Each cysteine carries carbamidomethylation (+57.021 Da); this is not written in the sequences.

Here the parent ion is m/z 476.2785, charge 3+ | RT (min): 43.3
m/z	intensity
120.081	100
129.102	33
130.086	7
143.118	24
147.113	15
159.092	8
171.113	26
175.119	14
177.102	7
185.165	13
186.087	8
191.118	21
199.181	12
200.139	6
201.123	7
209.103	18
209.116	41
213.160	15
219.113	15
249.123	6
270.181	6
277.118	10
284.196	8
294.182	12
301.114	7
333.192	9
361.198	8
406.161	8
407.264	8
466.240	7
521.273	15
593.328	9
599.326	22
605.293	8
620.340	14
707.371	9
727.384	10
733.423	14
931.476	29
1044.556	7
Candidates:
  VAVLIGFQSSLHR (prob. 0.99)
Molecular formula: C65H107N19O17
Monoisotopic mass: 1425.8092 Da
Backbone bonds with an ion: 7 of 12
Neutral mass: 1425.814 Da
Order not fixed by the main ion series: V1-A2, G6-F7, S9-H12
Fragment matches:
120.081	100	imm. F
129.102	33	?
130.086	7	?
143.118	24	a2
147.113	15	?
159.092	8	?
171.113	26	b2
175.119	14	y1
177.102	7	?
185.165	13	int(VL-CO)
186.087	8	?
191.118	21	?
199.181	12	?
200.139	6	?
201.123	7	int(SL)
209.103	18	?
209.116	41	?
213.160	15	int(VL)
219.113	15	?
249.123	6	?
270.181	6	b3
277.118	10	?
284.196	8	int(AVL)
294.182	12	?
301.114	7	?
333.192	9	?
361.198	8	?
406.161	8	?
407.264	8	?
466.240	7	y8^2+
521.273	15	?
593.328	9	?
599.326	22	y5
605.293	8	?
620.340	14	y11-NH3^2+
707.371	9	?
727.384	10	y6
733.423	14	?
931.476	29	y8
1044.556	7	y9

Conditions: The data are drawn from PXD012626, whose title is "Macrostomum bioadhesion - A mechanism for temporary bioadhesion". Biological source: Macrostomum lignano. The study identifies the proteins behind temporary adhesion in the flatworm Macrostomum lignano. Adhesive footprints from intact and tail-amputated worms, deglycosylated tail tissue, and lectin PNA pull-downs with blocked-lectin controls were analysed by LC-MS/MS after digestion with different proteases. Experimental condition: strain: DV1; material: tail tissue; extract: deglycosylated. Cleaved with trypsin. Precursors were fragmented using HCD; instrument: Q Exactive.